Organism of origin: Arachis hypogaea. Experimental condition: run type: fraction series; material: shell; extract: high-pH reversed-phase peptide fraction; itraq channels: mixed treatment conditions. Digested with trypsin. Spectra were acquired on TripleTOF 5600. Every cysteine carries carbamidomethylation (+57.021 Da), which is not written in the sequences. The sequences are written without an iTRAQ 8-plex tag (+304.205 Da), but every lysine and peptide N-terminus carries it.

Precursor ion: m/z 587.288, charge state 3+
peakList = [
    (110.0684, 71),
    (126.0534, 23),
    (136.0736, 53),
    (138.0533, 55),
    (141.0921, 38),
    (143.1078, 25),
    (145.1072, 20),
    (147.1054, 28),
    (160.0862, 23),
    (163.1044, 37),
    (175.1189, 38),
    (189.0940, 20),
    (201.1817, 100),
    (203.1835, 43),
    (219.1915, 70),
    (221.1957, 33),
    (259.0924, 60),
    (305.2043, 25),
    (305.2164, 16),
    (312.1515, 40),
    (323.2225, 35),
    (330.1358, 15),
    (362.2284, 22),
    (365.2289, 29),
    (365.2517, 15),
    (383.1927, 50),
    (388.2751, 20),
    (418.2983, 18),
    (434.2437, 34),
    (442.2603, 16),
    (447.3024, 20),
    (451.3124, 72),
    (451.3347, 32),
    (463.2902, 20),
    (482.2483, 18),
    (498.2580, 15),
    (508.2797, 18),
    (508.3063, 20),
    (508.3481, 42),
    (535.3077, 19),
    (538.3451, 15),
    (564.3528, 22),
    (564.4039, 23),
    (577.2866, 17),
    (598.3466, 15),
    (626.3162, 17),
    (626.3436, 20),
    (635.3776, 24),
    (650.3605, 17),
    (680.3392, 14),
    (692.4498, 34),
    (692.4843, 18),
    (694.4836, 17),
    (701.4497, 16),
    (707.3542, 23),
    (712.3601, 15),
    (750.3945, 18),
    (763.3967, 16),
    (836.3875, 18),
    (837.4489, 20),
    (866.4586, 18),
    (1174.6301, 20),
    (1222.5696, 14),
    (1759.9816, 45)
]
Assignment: ETN(deam)GESSDALYIR - moderate
Measured neutral mass: 1758.842 Da
Ion assignments:
Y immonium	136.0736
y(1)	175.1189
y(3)-NH3	434.2437
b(2)	535.3077
y(4)	564.3528
y(5)	635.3776
b(4)	707.3542
b(5)	836.3875
y(7)	837.4489